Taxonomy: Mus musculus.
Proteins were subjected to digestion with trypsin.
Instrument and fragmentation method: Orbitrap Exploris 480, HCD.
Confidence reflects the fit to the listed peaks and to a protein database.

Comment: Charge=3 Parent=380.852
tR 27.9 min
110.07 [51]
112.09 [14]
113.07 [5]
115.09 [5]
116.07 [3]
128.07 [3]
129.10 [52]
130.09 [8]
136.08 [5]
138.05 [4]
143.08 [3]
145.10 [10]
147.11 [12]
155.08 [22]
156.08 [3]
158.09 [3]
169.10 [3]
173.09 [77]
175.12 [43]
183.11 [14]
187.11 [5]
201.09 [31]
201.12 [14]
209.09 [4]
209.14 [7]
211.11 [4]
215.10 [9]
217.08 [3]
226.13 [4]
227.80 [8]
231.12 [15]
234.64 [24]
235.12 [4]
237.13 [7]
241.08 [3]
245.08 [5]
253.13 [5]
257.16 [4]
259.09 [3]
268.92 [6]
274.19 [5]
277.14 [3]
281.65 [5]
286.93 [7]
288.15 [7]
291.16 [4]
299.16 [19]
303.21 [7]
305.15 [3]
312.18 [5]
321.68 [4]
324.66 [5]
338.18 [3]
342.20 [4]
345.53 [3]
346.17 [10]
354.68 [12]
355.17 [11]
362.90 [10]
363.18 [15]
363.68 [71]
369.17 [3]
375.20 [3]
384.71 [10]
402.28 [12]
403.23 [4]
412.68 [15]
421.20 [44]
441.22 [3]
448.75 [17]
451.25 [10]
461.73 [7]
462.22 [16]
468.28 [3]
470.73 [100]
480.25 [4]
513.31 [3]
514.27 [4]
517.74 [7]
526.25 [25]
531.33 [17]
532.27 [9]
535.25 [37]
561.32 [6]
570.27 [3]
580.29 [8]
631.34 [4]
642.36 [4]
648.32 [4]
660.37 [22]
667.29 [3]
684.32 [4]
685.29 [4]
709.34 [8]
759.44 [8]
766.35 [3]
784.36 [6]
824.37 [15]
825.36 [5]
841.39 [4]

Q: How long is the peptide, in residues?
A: The peptide is 9 residues long.

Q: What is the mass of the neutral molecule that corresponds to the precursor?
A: Computed: 1139.534 Da. Method: (m/z − 1.00728) × 3.

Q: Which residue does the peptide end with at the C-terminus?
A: Arginine, R.

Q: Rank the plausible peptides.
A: AEVDEEHRR [99%]

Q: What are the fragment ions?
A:
ion	m/z
y7++	470.73
a2	173.09
y5++	363.68
immonium H	110.07
y6++	421.20
y1	175.12
y8++	535.25
b2	201.09
y8-H2O++	526.25
y3++	234.64
y4++	299.16
y7-NH3++	462.22
y6-NH3++	412.68
y6-NH3	824.37
immonium R-NH3	112.09
y5-H2O++	354.68
y5-NH3++	355.17
y3-NH3	451.25
internal VD	215.10
y5-NH3	709.34
y4-NH3	580.29
y7-H2O++	461.73
internal DE	245.08
internal VD-CO	187.11
y6	841.39
y3	468.28
y1-NH3	158.09
internal DE-CO	217.08
internal EE-H2O	241.08
internal EE	259.09
Probable second peptide in the scan: DKHVEEVRK [z=3] - y1 147.11, y2 303.21, y3 402.28, b4 480.25, y4 531.33, y5 660.37, y6 759.44